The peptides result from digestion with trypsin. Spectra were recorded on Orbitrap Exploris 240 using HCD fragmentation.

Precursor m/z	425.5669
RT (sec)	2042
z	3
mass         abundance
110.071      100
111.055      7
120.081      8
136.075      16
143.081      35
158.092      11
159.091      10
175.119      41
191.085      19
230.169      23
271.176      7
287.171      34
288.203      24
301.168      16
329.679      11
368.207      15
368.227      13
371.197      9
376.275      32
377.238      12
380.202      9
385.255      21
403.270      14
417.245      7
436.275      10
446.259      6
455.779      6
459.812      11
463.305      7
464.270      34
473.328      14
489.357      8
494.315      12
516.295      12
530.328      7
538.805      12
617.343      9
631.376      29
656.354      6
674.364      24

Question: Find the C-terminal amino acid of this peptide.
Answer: R, arginine.

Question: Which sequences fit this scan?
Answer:
1) (+229.16)-FSHGTMPLR	0.99

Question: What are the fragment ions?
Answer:
110.07,imm(H)
120.08,imm(F)
158.09,y1-NH3
175.12,y1
230.17,intact tag
271.18,y2-NH3
288.20,y2
301.17,b3^2
329.68,b4^2
368.23,y3-NH3
371.20,b5-H2O^2
377.24,b1
380.20,b5^2
385.26,y3
436.28,a2
446.26,b2-H2O
464.27,b2
516.30,y4
617.34,y5
656.35,y6-H2O
674.36,y6

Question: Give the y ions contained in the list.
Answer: y1, y2, y3, y4, y5 and y6.

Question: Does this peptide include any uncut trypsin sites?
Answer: No missed cleavages.